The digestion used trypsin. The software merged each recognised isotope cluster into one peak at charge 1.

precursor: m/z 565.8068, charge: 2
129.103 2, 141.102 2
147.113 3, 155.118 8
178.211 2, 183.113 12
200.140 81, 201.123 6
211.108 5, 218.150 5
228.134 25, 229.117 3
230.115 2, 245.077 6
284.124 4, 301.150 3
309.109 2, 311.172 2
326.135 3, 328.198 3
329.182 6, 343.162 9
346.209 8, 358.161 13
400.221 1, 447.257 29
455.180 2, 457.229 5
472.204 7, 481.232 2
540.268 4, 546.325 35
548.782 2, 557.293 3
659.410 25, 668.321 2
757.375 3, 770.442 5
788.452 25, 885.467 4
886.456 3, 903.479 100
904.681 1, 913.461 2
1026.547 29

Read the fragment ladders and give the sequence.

Precursor m/z 565.8068, charge 2+, neutral mass 1129.599 Da.

y ladder (C-terminus first), start = water + proton (19.018):
y1 147.113: +128.095 = K
y2 218.150: +71.037 = A
y3 346.209: +128.059 = Q
y4 447.257: +101.048 = T
y5 546.325: +99.068 = V
y6 659.410: +113.085 = L/I
y7 788.452: +129.042 = E
y8 903.479: +115.027 = D
Delta mass, final y ion to intact peptide (MH+): 227.13 = a gap consistent with A + R, or L/I + N, or Q + V

b ladder, read from the N-terminal end, beginning with a proton (1.007):
b2 228.134: +227.127 = a gap consistent with A + R, or L/I + N, or Q + V
b3 343.162: +115.028 = D
b4 472.204: +129.042 = E
b? 913.461: +441.257 = a gap, left open
Taking water and the last b ion from MH+ leaves 199.13 = a gap consistent with A + K

Reading, N- to C-terminus: <gap 227.127>DELVTQAK (unresolved stretches are given as masses). Mass does not tell L from I, so L stands for either.

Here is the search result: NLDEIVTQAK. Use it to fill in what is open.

227.127 Da is NL, whose residues add up to 227.127.
The peptide's calculated mass is 1129.598 Da.

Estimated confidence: 99%
Explained peaks: 903.479 y8, 200.140 a2, 546.325 y5, 447.257 y4, 228.134 b2, 788.452 y7, 659.410 y6, 358.161 internal LDE, 343.162 b3, 346.209 y3, 472.204 b4, 329.182 y3-NH3, 245.077 internal DE, 201.123 y2-NH3, 457.229 internal DEIV, 211.108 b2-NH3, 218.150 y2, 770.442 y7-H2O, 885.467 y8-H2O, 328.198 y3-H2O, 326.135 b3-NH3, 229.117 internal LD, 557.293 parent-NH3²⁺, 886.456 y8-NH3, 301.150 internal TQA, 147.113 y1, 230.115 internal TQ, 913.461 b8, 455.180 b4-NH3, 129.103 y1-H2O, 400.221 internal VTQA